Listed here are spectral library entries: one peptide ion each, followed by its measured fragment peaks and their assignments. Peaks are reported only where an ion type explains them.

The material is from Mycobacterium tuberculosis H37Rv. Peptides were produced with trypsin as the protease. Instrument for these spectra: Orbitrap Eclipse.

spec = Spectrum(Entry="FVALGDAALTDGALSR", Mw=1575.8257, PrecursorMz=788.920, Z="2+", moz=np.array([120.0809, 158.0934, 175.1189, 219.1492, 244.0931, 247.1452, 318.1817, 503.2938, 719.3661, 832.4562, 903.4935, 974.5243, 1146.5790, 1330.6760]), height=np.array([100, 15, 82, 62, 47, 73, 62, 71, 40, 35, 50, 45, 99, 26]), annotation=["imm F", "y1-17", "y1", "a2", "int GDA", "b2", "b3", "y5", "y7", "y8", "y9", "y10", "y12", "y14"])
Estimated probability: 99%

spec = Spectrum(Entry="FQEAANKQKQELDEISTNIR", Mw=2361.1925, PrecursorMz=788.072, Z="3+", moz=np.array([175.1189, 271.1785, 288.2036, 358.1630, 371.1922, 385.2199, 402.2469, 503.2939, 590.3271, 703.4133, 778.4030, 832.4528, 947.4805, 1060.5632, 1189.6071, 1299.6561, 1317.6599]), height=np.array([44, 8, 11, 18, 10, 32, 21, 17, 77, 55, 9, 85, 100, 52, 41, 9, 18]), annotation=["y1", "y2-17", "y2", "int ELD", "int QEL", "y3-17", "y3", "y4", "y5", "y6", "y13-18^2", "y7", "y8", "y9", "y10", "y11-18", "y11"])
Estimated probability: 99%

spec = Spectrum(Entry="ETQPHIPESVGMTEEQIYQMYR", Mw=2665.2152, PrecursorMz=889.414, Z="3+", moz=np.array([136.0755, 175.1194, 213.0878, 231.0970, 235.1184, 338.1836, 387.1514, 469.2258, 593.2740, 597.2849, 630.2899, 706.3558, 760.3493, 873.4272, 1001.4858, 1002.4736, 1035.4965, 1100.5243, 1113.5022, 1118.5573, 1130.5312, 1131.5420, 1259.5894]), height=np.array([22, 50, 21, 13, 15, 11, 19, 28, 18, 31, 12, 41, 100, 46, 46, 36, 27, 18, 22, 16, 24, 33, 21]), annotation=["imm Y", "y1", "b2-18", "b2", "y3^2", "y2", "int EEQ", "y3", "b5", "y4", "y9^2", "b6", "y5", "y6", "y7", "b9-17", "b18^2", "b10-18", "y8-17", "b10", "y8", "y8 13C", "y9"])
Estimated probability: 99%

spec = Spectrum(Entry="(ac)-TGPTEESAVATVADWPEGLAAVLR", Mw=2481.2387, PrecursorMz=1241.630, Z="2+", moz=np.array([175.1188, 298.1410, 457.1927, 510.2197, 528.2285, 529.3417, 639.2623, 657.2764, 699.4525, 726.3024, 797.3329, 815.3574, 834.4521, 914.4161, 925.5450, 1111.6284, 1226.6569, 1227.6516, 1280.6776, 1297.6929, 1396.7744, 1497.7999, 1568.8363]), height=np.array([23, 27, 19, 55, 20, 12, 21, 36, 17, 14, 78, 16, 31, 31, 86, 90, 24, 28, 19, 100, 22, 23, 18]), annotation=["y1", "b3", "int PTEE", "b5-18", "b5", "y5", "b6-18", "b6", "y7", "b7-18", "b8-18", "b8", "y16^2", "b9", "y9", "y10", "y11", "y11 13C", "y12-17", "y12", "y13", "y14", "y15"])
Estimated probability: 99%